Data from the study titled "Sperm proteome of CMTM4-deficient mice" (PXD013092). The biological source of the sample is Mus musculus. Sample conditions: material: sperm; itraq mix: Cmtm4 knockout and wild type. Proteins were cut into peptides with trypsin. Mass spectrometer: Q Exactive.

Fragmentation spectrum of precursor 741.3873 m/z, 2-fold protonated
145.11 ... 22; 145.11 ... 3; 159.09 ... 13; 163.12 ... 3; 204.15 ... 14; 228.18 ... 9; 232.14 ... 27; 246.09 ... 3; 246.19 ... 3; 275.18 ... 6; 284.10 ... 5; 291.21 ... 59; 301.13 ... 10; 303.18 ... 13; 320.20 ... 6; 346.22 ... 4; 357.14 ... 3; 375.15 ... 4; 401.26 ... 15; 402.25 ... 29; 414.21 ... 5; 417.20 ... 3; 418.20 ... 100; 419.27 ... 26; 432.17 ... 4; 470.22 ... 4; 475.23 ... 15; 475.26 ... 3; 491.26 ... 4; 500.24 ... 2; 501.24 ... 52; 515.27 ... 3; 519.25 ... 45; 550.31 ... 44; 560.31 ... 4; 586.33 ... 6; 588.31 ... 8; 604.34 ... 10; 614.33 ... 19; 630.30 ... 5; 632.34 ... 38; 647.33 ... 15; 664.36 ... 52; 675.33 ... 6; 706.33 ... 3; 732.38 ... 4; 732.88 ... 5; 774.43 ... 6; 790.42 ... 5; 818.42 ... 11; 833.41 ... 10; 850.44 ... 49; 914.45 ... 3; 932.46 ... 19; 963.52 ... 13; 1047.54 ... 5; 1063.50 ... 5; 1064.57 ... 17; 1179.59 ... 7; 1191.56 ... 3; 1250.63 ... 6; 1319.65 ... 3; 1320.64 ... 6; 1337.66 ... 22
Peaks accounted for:
y1	291.21
y2	419.27
y3	550.31
y4	664.36
y5	850.44
y6	963.52
y7	1064.57
y8	1179.59
y9	1250.63
b1	232.14
b2	303.18
b3	418.20
b4	519.25
b5	632.34
b6	818.42
b7	932.46
b8	1063.50
b9	1191.56
y2-H2O	401.26
y2-NH3	402.25
y4-NH3	647.33
y5-NH3	833.41
y5-NH3²⁺	417.20
y7-NH3	1047.54
b4-H2O	501.24
b5-H2O	614.33
b7-H2O	914.45
a1	204.15
a2	275.18
a4	491.26
a5	604.34
a6	790.42
precursor-H2O²⁺	732.38
precursor-NH3²⁺	732.88
int(NM)	246.09
int(WN)	301.13
int(LWN)	414.21
int(WNM)	432.17
imm W	159.09
whole tag	145.11
Peptide candidates:
1) [iTRAQ4plex]-SADTLWNMQK[iTRAQ4plex] (99%)
Mods: an iTRAQ 4-plex tag on the N-terminus and an iTRAQ 4-plex tag on K10
Theoretical neutral mass: 1480.7588 Da
Intensity explained: 85%
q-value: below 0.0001
Measured neutral mass: 1480.760 Da
Residues whose order the peaks leave open: none